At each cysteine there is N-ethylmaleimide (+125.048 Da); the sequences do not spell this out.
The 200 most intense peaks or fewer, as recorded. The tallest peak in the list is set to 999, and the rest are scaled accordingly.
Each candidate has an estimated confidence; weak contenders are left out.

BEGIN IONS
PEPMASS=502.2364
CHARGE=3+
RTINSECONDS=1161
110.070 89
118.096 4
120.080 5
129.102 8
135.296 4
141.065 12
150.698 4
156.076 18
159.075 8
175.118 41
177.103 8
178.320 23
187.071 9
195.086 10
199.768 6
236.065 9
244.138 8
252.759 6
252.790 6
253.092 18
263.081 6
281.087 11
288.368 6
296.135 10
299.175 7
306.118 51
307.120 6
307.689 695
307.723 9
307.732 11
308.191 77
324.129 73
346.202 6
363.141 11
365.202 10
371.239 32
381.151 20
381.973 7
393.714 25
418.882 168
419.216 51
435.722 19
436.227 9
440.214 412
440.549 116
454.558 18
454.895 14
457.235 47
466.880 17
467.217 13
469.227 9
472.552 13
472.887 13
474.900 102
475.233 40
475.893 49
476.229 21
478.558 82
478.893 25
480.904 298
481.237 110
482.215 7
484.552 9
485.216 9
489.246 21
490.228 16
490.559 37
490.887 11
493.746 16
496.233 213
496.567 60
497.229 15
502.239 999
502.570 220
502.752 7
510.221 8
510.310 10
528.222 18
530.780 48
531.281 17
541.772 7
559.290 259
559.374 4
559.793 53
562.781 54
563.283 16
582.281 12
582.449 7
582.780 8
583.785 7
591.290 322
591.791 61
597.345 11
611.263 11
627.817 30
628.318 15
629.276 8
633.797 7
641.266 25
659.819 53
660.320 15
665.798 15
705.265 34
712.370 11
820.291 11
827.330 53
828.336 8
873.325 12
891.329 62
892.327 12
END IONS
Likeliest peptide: ADHGFTM(+15.99)DSRPVR
Match confidence: 99%
Modifications: oxidation on M7
Chemical formula: C62H97N21O21S
Precursor mass error: -1.0 ppm
Matched intensity: 83%
Order taken from the database: S9-R10, P11-V12
Assigned peaks: 110.070 is imm. H, 120.080 is imm. F, 159.075 is a2, 175.118 is y1, 187.071 is b2, 195.086 is int. HG, 244.138 is int. SR, 253.092 is int. DH, 296.135 is a3, 299.175 is y5-NH3++, 306.118 is b3-H2O, 307.120 is b3-H2O isotope, 307.689 is y5++, 308.191 is y5++ isotope, 324.129 is b3, 363.141 is b4-H2O, 365.202 is y6++, 371.239 is y3, 381.151 is b4, 440.214 is y11+++, 440.549 is y11+++ isotope, 478.558 is y12+++, 478.893 is y12+++ isotope, 480.904 is p-CH4SO+++, 481.237 is p-CH4SO+++ isotope, 489.246 is y8++, 496.233 is p-H2O+++, 496.567 is p-H2O+++ isotope, 502.239 is p+++, 502.570 is p+++ isotope, 510.310 is y4-NH3, 528.222 is b5, 530.780 is y9-CH4SO++, 531.281 is y9-CH4SO++ isotope, 559.290 is y10-CH4SO++, 559.793 is y10-CH4SO++ isotope, 562.781 is y9++, 563.283 is y9++ isotope, 582.281 is y10-H2O++, 582.780 is y10-H2O++ isotope, 591.290 is y10++, 591.791 is y10++ isotope, 597.345 is y5-NH3, 611.263 is b6-H2O, 627.817 is y11-CH4SO++, 628.318 is y11-CH4SO++ isotope, 629.276 is b6, 659.819 is y11++, 660.320 is y11++ isotope, 665.798 is b12++, 712.370 is y6-NH3, 827.330 is b8-CH4SO, 828.336 is b8-CH4SO isotope, 873.325 is b8-H2O, 891.329 is b8, 892.327 is b8 isotope

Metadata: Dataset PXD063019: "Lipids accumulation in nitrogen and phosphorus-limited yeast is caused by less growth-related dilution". Organisms in this study: Yarrowia lipolytica and Rhodotorula toruloides. Conditions of this sample: strain: IFO0880; material: cells; method: label-free data-dependent acquisition, Orbitrap Fusion Lumos. For digestion, trypsin was used. The method of fragmentation was HCD.